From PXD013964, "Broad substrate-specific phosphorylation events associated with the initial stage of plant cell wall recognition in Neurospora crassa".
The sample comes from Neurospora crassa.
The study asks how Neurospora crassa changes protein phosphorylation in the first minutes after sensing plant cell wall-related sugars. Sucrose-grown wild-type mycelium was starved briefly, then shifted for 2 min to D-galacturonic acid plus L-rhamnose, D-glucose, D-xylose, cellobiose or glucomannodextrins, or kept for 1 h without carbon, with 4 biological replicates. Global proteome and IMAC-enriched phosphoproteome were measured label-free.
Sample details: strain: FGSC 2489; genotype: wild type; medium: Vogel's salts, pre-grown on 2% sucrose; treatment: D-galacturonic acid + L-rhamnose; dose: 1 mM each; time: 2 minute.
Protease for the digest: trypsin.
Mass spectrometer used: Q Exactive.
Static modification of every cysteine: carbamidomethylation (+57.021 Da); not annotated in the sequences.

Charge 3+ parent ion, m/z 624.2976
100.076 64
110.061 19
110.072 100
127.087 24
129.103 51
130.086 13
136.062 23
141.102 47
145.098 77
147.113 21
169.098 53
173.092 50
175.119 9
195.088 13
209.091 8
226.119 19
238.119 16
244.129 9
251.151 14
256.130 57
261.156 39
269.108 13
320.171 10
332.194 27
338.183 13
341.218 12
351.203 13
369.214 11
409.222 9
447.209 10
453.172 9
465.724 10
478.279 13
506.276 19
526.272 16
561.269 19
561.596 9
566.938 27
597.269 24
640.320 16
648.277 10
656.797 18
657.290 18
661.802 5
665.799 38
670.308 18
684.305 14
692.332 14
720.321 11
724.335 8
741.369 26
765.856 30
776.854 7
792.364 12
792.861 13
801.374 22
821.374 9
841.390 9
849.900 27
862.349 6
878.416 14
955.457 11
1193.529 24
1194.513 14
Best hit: ATPASLHGEEHTNGHANK
Reliability: firm
Next best: nothing close
Modifications: none
Calculated mass: 1869.8718 Da
Cleavages seen: 12 of 17
Protein: Reticulon-like protein (NCU06361, V5ING7)
Position in protein: 276-293
Precursor neutral mass: 1869.871 Da
Order taken from the database: A1-T2, S5-L6, G8-E10, G14-H15
Annotation:
- imm(H), 110.07
- y1-H2O, 129.10
- y1-NH3, 130.09
- int PA-CO, 141.10
- a2, 145.10
- y1, 147.11
- int PA, 169.10
- b2, 173.09
- int HG, 195.09
- int PAS-H2O, 238.12
- y2-NH3, 244.13
- int LH, 251.15
- int PAS, 256.13
- y2, 261.16
- int SLH-H2O, 320.17
- y3, 332.19
- int SLH, 338.18
- int PASL, 369.21
- int ASLH, 409.22
- int HGEE, 453.17
- int PASLH, 506.28
- y5, 526.27
- y16^3+, 566.94
- y11^2+, 597.27
- y6, 640.32
- y12-H2O^2+, 656.80
- y12-NH3^2+, 657.29
- y12^2+, 665.80
- y7-NH3, 724.34
- y7, 741.37
- y14^2+, 765.86
- y15-H2O^2+, 792.36
- y15-NH3^2+, 792.86
- y15^2+, 801.37
- y16-NH3^2+, 841.39
- y16^2+, 849.90
- y8, 878.42
- y11, 1193.53